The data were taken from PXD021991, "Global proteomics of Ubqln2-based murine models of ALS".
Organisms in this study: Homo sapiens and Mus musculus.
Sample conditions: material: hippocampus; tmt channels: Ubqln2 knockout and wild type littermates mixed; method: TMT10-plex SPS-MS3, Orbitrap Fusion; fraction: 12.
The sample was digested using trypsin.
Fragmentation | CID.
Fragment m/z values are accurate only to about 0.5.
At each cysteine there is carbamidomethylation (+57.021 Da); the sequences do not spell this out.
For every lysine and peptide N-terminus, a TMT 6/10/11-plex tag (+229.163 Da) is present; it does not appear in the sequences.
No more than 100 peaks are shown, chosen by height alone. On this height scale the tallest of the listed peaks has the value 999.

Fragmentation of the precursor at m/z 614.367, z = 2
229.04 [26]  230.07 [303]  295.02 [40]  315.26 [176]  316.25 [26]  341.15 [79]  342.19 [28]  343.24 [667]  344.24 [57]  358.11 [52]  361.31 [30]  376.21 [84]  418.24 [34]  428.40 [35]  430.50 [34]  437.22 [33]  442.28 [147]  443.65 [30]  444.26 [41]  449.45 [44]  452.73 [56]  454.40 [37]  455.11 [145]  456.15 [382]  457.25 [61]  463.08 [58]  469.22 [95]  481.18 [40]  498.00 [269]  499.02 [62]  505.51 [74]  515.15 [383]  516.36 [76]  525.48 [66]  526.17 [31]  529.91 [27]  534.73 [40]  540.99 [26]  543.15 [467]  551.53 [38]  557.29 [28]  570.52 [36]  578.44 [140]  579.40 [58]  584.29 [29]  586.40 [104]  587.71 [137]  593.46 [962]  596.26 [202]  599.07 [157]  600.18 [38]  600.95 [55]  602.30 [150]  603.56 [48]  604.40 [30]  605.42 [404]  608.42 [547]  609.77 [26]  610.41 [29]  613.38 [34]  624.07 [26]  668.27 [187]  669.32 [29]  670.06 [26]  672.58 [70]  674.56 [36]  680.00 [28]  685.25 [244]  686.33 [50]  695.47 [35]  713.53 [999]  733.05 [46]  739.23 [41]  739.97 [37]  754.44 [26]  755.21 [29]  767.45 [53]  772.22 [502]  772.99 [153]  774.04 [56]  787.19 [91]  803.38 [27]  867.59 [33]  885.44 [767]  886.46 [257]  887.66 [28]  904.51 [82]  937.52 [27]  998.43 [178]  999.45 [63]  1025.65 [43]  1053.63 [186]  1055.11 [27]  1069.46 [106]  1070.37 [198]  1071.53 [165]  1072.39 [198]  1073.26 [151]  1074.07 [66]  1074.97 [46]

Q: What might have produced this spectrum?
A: LLSAVPGGER (98%)

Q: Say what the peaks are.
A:
418.24 y4
515.15 y5
685.25 y7
772.22 y8
885.44 y9
456.15 b2
543.15 b3
713.53 b5
1053.63 b9
668.27 y7-NH3
695.47 b5-H2O
315.26 a1
586.40 a4
343.24 b1 or y7^2
596.26 b4-H2O or y6-H2O
605.42 precursor-H2O^2
457.25 b2 isotope
669.32 y7-NH3 isotope
686.33 y7 isotope
886.46 y9 isotope

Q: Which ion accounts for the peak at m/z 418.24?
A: That peak, m/z 418.24, is y4: the last 4 residues (GGER), charge 1+.

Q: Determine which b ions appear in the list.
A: b2, b3, b5 and b9.